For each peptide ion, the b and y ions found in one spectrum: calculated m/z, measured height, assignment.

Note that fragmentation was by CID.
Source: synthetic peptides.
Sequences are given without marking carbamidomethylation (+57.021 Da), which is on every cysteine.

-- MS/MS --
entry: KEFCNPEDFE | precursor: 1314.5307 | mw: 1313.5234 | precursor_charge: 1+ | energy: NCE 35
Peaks
(565.244 0.030) = b4;(636.251 0.140) = y5;(679.287 0.130) = b5;(750.294 0.050) = y6;(776.340 0.020) = b6;(905.382 0.180) = b7;(910.325 0.060) = y7;(1020.409 1.000) = b8;
(1057.393 0.040) = y8;(1167.478 0.560) = b9;(1186.436 0.030) = y9

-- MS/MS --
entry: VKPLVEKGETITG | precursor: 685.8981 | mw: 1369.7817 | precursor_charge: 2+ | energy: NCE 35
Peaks
(228.171 0.100) = b2;(438.307 0.020) = b4;(467.248 0.010) = y9 2+;(520.261 0.040) = y5;(537.376 0.040) = b5;(541.316 0.020) = b10 2+;(572.316 0.560) = y11 2+;(577.283 0.020) = y6;
(597.858 0.310) = b11 2+;(636.364 0.090) = y12 2+;(648.382 0.200) = b12 2+;(666.419 0.030) = b6;(705.378 0.040) = y7;(794.513 0.040) = b7;(834.420 0.090) = y8;(933.489 0.080) = y9;
(980.578 0.050) = b9;(1046.573 0.020) = y10;(1081.625 0.030) = b10;(1143.626 1.000) = y11;(1194.709 0.050) = b11

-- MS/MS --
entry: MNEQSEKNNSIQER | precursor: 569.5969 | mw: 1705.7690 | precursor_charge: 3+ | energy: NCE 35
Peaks
(175.119 0.011) = y1;(246.091 0.161) = b2;(273.156 0.011) = y4 2+;(304.162 0.054) = y2;(373.693 0.021) = y6 2+;(375.133 0.108) = b3;(424.184 0.011) = b7 2+;(430.715 0.021) = y7 2+;
(432.220 0.452) = y3;(481.206 0.043) = b8 2+;(494.762 0.129) = y8 2+;(503.192 0.097) = b4;(538.227 0.215) = b9 2+;(545.304 0.441) = y4;(559.283 0.140) = y9 2+;(581.743 0.129) = b10 2+;
(590.224 0.021) = b5;(602.799 0.419) = y10 2+;(632.336 0.280) = y5;(638.285 0.054) = b11 2+;(666.829 0.419) = y11 2+;(702.315 0.054) = b12 2+;(719.266 0.054) = b6;(731.350 1.000) = y12 2+;
(746.379 0.065) = y6;(766.836 0.032) = b13 2+;(788.372 0.785) = y13 2+;(847.361 0.043) = b7;(860.422 0.043) = y7;(961.404 0.032) = b8;(1162.479 0.011) = b10

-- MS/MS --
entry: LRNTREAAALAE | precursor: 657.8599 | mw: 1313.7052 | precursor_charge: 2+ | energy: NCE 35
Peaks
(219.098 0.070) = y2;(270.192 0.100) = b2;(332.182 0.020) = y3;(384.235 0.040) = b3;(385.717 0.170) = b6 2+;(403.219 0.030) = y4;(415.722 0.010) = y8 2+;(421.236 0.100) = b7 2+;
(456.754 0.160) = b8 2+;(466.246 0.030) = y9 2+;(474.256 0.050) = y5;(485.283 0.040) = b4;(492.273 0.410) = b9 2+;(545.293 0.070) = y6;(548.815 0.770) = b10 2+;(584.333 1.000) = b11 2+;
(601.318 0.120) = y11 2+;(641.384 0.330) = b5;(770.427 0.020) = b6;(830.437 0.030) = y8;(841.464 0.020) = b7;(912.501 0.020) = b8;(931.484 0.100) = y9;(983.538 0.040) = b9;
(1045.527 0.300) = y10

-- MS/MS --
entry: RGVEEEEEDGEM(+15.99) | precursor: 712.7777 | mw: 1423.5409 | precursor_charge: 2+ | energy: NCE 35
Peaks
(295.096 0.020) = y2;(313.198 0.030) = b3;(350.667 0.010) = b6 2+;(352.117 0.110) = y3;(442.241 0.100) = b4;(467.144 0.230) = y4;(565.733 0.080) = b10 2+;(571.283 0.170) = b5;
(596.187 0.190) = y5;(630.255 0.200) = b11 2+;(700.326 0.270) = b6;(725.229 0.060) = y6;(829.369 0.340) = b7;(854.272 0.140) = y7;(958.411 0.580) = b8;(983.315 0.050) = y8;
(1073.438 0.450) = b9;(1112.357 0.050) = y9;(1130.460 0.200) = b10;(1259.502 1.000) = b11

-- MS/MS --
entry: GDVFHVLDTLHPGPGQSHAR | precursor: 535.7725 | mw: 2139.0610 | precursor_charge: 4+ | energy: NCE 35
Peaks
(173.056 0.020) = b2;(175.119 0.020) = y1;(192.111 0.020) = y3 2+;(235.627 0.060) = y4 2+;(246.156 0.050) = y2;(251.465 0.010) = y7 3+;(272.124 0.060) = b3;(299.656 0.010) = y5 2+;
(302.823 0.030) = y9 3+;(328.167 0.020) = y6 2+;(348.509 0.220) = y10 3+;(376.694 0.240) = y7 2+;(383.215 0.090) = y3;(384.706 0.090) = b7 2+;(386.204 0.010) = y11 3+;(405.204 0.110) = y8 2+;
(412.212 0.010) = b11 3+;(419.193 0.030) = b4;(419.886 0.670) = y12 3+;(442.219 0.030) = b8 2+;(444.563 0.110) = b12 3+;(453.731 1.000) = y9 2+;(458.229 0.110) = y13 3+;(463.570 0.070) = b13 3+;
(470.247 0.210) = y4;(492.743 0.690) = b9 2+;(495.921 0.170) = b14 3+;(514.928 0.100) = b15 3+;(522.260 0.190) = y10 2+;(528.946 0.040) = y15 3+;(556.251 0.080) = b5;(557.614 0.040) = b16 3+;
(574.633 0.420) = y16 3+;(578.802 0.020) = y11 2+;(586.625 0.040) = b17 3+;(598.306 0.040) = y5;(617.814 0.470) = b11 2+;(623.655 0.270) = y17 3+;(629.326 0.110) = y12 2+;(632.311 0.030) = b18 3+;
(655.320 0.130) = b6;(655.990 0.120) = b19 3+;(666.341 0.040) = b12 2+;(686.839 0.270) = y13 2+;(694.852 0.070) = b13 2+;(743.381 0.160) = y14 2+;(752.380 0.060) = y7;(768.404 0.030) = b7;
(771.889 0.130) = b15 2+;(792.916 0.120) = y15 2+;(809.401 0.060) = y8;(835.918 0.080) = b16 2+;(861.445 0.030) = y16 2+;(879.434 0.030) = b17 2+;(883.431 0.200) = b8;(906.454 0.070) = y9;
(984.479 0.030) = b9;(1097.563 0.080) = b10

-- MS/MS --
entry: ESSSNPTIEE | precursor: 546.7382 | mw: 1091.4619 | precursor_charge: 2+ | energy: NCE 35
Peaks
(277.103 0.230) = y2;(390.187 0.080) = y3;(391.146 0.040) = b4;(491.235 0.040) = y4;(505.189 0.730) = b5;(588.288 1.000) = y5;(602.242 0.020) = b6;(702.330 0.040) = y6;
(703.289 0.100) = b7;(789.362 0.010) = y7;(816.373 0.470) = b8;(945.416 0.210) = b9;(963.427 0.010) = y9